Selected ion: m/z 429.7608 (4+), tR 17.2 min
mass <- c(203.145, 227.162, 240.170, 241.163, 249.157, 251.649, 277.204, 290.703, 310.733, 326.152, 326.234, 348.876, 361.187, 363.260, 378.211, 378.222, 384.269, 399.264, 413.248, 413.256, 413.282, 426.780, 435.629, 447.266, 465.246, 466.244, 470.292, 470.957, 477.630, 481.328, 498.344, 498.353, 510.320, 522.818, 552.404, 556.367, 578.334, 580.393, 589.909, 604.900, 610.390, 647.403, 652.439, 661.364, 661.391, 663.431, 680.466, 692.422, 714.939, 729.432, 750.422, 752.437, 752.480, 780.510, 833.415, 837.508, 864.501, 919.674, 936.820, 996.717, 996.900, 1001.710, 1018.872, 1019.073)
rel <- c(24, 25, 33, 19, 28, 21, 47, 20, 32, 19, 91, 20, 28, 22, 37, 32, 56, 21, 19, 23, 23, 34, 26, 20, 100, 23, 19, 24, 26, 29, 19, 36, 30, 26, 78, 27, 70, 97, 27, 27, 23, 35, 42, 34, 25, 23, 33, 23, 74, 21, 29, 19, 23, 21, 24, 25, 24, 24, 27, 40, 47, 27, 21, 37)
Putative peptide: VRKPVVATISKGGYLQ, doubtful; else VLVMGRTKREITTLV, doubtful
Neutral mass: 1715.014 Da
Matched peaks, taking the likeliest candidate: 580.393 = b5, 384.269 = b3, 647.403 = b13++, 481.328 = b4, 227.162 = b6+++, 610.390 = b12-NH3++, 290.703 = b5++, 241.163 = b4++

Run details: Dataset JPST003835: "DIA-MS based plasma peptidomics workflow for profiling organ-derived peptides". The biological source of the sample is Mus musculus. The study builds a DIA-MS peptidomics workflow for mouse plasma, using organ-derived peptides to make empirical spectral libraries. Peptide extracts from plasma and eleven organs were acquired by DDA and DIA, used to build libraries, and then applied to plasma DIA data. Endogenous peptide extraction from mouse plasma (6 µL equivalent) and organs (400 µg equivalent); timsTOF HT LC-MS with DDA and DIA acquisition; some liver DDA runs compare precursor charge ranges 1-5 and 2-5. Recorded for this sample: material: hippocampus; extract: endogenous peptide extract. Sample preparation did not include digestion with a protease. The instrument used was timsTOF HT.